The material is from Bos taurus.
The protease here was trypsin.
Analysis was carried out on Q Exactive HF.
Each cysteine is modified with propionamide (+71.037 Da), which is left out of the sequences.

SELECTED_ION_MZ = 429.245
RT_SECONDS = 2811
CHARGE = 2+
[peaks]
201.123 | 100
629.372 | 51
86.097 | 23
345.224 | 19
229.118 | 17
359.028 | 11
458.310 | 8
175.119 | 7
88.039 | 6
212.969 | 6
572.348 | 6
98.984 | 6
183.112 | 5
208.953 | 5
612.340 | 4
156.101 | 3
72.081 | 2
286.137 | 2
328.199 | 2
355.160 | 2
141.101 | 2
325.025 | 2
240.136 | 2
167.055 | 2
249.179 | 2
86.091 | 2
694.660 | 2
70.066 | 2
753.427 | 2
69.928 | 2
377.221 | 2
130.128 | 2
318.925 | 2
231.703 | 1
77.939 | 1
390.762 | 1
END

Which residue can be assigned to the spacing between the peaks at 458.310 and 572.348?
The residue mass of asparagine (N) is 114.043, which matches the gap of 114.038.

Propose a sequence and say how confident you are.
{"DLGNIGLR": "99%"}

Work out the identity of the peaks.
imm. L/I at 86.10 | a1 at 88.04 | y1 at 175.12 | a2 at 201.12 | b2 at 229.12 | b3 at 286.14 | y3-NH3 at 328.20 | y3 at 345.22 | y4 at 458.31 | y5 at 572.35 | y6-NH3 at 612.34 | y6 at 629.37

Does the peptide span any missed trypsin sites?
No.

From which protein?
Small integral membrane protein 8 (SMIM8, A2VDV9), residues 19 to 26.

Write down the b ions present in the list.
b2 and b3.

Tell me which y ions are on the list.
y1, y3, y4, y5 and y6.